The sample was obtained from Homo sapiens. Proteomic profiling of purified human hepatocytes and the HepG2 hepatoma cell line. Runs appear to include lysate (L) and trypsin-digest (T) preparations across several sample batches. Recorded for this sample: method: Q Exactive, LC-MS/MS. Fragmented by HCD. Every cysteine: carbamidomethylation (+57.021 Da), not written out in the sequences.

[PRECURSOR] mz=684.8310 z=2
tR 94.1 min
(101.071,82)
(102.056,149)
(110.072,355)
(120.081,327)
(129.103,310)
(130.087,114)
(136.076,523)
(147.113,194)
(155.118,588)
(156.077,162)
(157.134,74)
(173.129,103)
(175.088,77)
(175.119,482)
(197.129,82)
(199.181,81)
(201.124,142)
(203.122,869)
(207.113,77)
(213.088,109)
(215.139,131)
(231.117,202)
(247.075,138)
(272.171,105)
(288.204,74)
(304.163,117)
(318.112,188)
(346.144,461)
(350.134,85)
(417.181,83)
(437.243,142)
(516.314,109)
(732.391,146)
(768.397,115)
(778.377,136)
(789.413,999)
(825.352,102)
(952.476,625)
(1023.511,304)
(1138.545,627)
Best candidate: VMDAYGSELVER, near certain, 99%
Modified residues: none | Calculated monoisotopic mass: 1367.6391 Da | Protein match: Long-chain-fatty-acid--CoA ligase 1 (ACSL1, P33121) | Residues: 226-237 | Precursor neutral mass: 1367.647 Da
Assigned peaks:
102.056  immonium E
136.076  immonium Y
175.119  y1
203.122  a2
231.117  b2
247.075  int(MD)
304.163  y2
318.112  int(MDA)
346.144  b3
350.134  int(DAY)
417.181  b4
516.314  y4
732.391  y6
789.413  y7
952.476  y8
1023.511  y9
1138.545  y10